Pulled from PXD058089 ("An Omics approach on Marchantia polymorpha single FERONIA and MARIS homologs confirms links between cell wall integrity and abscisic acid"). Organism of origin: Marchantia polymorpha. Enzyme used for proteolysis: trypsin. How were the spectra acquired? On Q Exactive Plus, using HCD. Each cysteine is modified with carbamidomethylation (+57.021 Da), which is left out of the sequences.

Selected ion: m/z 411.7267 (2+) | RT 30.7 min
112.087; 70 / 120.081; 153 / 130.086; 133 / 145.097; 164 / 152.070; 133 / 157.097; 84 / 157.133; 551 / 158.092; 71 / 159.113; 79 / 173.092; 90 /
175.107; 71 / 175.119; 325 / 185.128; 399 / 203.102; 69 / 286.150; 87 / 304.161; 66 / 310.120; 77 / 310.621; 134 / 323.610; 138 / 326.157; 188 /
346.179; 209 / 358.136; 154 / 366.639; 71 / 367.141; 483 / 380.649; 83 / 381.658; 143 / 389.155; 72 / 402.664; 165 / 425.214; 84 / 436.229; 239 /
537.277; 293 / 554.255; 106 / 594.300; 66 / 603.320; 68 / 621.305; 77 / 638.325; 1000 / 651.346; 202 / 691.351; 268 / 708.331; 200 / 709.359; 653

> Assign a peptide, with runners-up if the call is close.
1. IATTFNR, very strong

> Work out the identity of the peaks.
638.325 → y_5
709.359 → y_6
157.133 → a_2
185.128 → b_2
175.119 → y_1
537.277 → y_4
691.351 → y_6-H2O
436.229 → y_3
346.179 → y_6-H2O^2+
145.097 → int. AT-CO
120.081 → imm F
173.092 → int. AT
175.107 → int. TT-CO
158.092 → y_1-NH3
112.087 → imm R-NH3
203.102 → int. TT

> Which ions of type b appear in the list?
b2.